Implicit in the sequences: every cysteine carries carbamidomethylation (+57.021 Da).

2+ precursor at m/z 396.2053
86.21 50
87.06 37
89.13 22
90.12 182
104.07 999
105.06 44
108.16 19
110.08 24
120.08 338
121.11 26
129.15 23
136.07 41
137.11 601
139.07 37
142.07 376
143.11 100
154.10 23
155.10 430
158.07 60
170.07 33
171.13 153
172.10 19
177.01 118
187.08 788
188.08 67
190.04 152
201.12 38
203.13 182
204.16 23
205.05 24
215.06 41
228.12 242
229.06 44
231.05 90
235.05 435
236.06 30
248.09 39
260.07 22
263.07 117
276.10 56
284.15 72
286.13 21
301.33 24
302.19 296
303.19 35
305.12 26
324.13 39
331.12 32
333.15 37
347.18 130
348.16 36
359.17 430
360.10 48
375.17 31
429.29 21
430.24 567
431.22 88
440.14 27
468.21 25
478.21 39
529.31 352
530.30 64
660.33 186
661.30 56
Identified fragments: 155.10 (y1 +K(+8.01)) | 302.19 (y2 +F) | 359.17 (y3 +G) | 430.24 (y4 +A) | 529.31 (y5 +V) | 660.33 (y6 +M) | 263.07 (b2 +MM) | 137.11 (y1-H2O) | 284.15 (y2-H2O) | 235.05 (a2) | 120.08 (imm(F)) | 360.10 (y3 13C) | 431.22 (y4 13C) | 530.30 (y5 13C) | 661.30 (y6 13C)
Putative IDs:
1. MMVAGFK(+8.01) - very strong
PTMs: a heavy SILAC label on K7
Theoretical neutral mass: 790.3961 Da
Bond coverage: 6 of 6
Protein match: Heterogeneous nuclear ribonucleoprotein U (HNRNPU, Q00839)
Taxon: Homo sapiens
Measured neutral mass: 790.396 Da
Order not fixed by the main ion series: none

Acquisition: The sample was prepared from Homo sapiens. MS/MS acquired on Orbitrap Fusion. MS2 resolution: low (0.5 m/z tolerance).